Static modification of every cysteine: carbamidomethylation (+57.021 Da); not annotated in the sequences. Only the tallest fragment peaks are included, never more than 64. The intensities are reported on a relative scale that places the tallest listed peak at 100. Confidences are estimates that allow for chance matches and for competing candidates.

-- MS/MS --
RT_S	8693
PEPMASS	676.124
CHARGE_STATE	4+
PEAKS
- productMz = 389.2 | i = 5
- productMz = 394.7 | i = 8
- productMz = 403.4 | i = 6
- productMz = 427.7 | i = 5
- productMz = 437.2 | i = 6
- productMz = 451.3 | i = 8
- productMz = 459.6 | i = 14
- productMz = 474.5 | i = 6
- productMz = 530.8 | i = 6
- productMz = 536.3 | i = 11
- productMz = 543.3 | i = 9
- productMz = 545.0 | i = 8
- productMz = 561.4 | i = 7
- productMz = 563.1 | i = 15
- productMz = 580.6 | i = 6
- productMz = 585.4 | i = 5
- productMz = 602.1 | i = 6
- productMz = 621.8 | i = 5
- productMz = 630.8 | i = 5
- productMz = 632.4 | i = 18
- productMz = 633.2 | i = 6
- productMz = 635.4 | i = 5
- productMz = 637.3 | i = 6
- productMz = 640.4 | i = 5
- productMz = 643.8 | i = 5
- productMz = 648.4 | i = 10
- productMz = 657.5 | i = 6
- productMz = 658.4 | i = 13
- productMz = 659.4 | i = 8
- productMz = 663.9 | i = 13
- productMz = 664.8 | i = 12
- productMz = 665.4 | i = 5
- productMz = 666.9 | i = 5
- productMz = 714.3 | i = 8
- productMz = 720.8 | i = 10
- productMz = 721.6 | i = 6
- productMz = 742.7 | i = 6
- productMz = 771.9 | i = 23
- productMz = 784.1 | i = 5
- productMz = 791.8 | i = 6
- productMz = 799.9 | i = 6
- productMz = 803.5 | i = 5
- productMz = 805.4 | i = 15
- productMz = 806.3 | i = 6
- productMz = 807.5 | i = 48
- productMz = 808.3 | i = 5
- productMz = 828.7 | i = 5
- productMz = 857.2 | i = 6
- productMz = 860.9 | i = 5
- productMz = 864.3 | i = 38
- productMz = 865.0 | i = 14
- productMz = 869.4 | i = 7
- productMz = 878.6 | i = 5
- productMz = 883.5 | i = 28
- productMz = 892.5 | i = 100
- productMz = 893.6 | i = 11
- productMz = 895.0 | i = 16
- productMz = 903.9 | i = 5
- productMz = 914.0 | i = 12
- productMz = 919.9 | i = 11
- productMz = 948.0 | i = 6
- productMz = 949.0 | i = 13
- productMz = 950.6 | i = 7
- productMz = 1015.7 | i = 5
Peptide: GAQHALNLLGLATLSLLDTFSCNK(+8.01)K(+8.01)
Posterior probability: 90%
Formula: C106[13C]12H197N29[15N]4O36S
Monoisotopic mass: 2700.4604 Da
Matched intensity: 41%
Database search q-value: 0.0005
From protein: Uncharacterized protein (NWMN_2557, A0A0H3KAQ6)
Location: 95-119
Matched peaks:
- b9++, 459.6
- y13++, 771.9
- b8, 805.4
- b8 isotope, 806.3
- y14++, 807.5
- y15++, 864.3
- y7-NH3 or y16-H2O++, 883.5
- y16++, 892.5
- y17++, 949.0

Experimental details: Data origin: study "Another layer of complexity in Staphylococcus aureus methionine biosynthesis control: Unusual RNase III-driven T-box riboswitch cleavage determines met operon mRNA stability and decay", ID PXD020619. Sample origin: Staphylococcus aureus subsp. aureus str. Newman. The protease here was trypsin. MS/MS fragmentation: CID. MS2 resolution: low (0.5 m/z tolerance).